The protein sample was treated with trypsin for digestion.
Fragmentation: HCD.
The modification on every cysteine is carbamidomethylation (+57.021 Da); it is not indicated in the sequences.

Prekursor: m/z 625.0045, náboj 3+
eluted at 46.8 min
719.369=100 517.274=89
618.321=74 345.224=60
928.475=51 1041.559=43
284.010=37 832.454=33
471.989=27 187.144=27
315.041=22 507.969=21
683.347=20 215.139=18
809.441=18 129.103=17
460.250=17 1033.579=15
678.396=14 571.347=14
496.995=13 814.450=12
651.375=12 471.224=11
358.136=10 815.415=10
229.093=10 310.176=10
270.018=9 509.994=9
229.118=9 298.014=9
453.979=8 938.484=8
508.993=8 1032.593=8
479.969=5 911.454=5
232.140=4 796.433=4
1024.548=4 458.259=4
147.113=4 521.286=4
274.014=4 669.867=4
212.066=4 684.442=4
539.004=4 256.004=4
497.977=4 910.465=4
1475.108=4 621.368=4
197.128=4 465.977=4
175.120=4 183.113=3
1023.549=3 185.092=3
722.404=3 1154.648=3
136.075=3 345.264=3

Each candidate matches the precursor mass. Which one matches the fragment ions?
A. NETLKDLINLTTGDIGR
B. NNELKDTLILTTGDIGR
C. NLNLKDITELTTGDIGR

B fits best.

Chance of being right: 0.99
Peak assignments:
- y7, 719.369
- y5, 517.274
- y6, 618.321
- y3, 345.224
- b8, 928.475
- b9, 1041.559
- y8, 832.454
- internal-TL-CO, 187.144
- internal-TL, 215.139
- y4, 460.250
- y8-H2O, 814.450
- b4, 471.224
- b3, 358.136
- b2, 229.093
- internal-DI, 229.118
- b8-NH3, 911.454
- y2, 232.140
- b9-H2O iso1, 1024.548
- internal-LKDT, 458.259
- b9^2, 521.286
- b12-H2O^2, 669.867
- b2-NH3, 212.066
- b8-H2O, 910.465
- internal-TL-H2O, 197.128
- y1, 175.120
- b9-H2O, 1023.549
- b10, 1154.648